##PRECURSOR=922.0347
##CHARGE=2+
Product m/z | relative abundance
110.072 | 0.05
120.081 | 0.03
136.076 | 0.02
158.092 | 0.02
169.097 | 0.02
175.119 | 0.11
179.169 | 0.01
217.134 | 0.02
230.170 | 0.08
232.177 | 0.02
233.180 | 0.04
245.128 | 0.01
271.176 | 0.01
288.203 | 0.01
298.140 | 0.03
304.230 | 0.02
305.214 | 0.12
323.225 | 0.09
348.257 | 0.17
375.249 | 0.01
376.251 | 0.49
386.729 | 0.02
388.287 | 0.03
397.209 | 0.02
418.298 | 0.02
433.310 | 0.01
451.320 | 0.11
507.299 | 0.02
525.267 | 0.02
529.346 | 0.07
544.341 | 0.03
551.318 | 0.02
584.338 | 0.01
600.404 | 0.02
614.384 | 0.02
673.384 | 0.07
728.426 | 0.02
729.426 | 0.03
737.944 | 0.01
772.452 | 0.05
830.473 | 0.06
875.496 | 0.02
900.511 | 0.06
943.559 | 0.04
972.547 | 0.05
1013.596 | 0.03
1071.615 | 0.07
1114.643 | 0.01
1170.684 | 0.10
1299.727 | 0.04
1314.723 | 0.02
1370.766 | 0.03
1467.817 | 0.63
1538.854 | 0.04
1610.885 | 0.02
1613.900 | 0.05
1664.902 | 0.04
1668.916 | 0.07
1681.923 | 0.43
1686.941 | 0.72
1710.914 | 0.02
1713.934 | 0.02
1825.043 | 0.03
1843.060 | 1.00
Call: [TMTpro]-APAEVQITAEQLLR, 99%
Modifications: a TMTpro tag on the N-terminus
Share of listed intensity explained: 60%
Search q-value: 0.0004
Precursor neutral mass: 1842.055 Da
Residues whose order the peaks leave open: A9-E10, Q11-L12
Fragment matches:
158.092  y1-NH3
169.097  internal PA
175.119  y1
271.176  y2-NH3
288.203  y2
298.140  internal PAE
305.214  intact tag
348.257  a1
376.251  b1
397.209  internal PAEV
525.267  internal PAEVQ
529.346  y4
544.341  b3
673.384  b4
729.426  y6
772.452  b5
830.473  y7
900.511  b6
943.559  y8
1013.596  b7
1071.615  y9
1114.643  b8
1170.684  y10
1299.727  y11
1314.723  b10
1370.766  y12
1467.817  y13
1843.060  precursor

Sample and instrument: Organism(s): Python bivittatus. Sample details: material: heart ventricle tissue; mixed: pooled feeding timepoints (TMT multiplex). The digesting enzyme was trypsin. Acquisition was done on Q Exactive HF-X. Where isotope peaks gave a fragment's charge, it was converted to its singly charged m/z.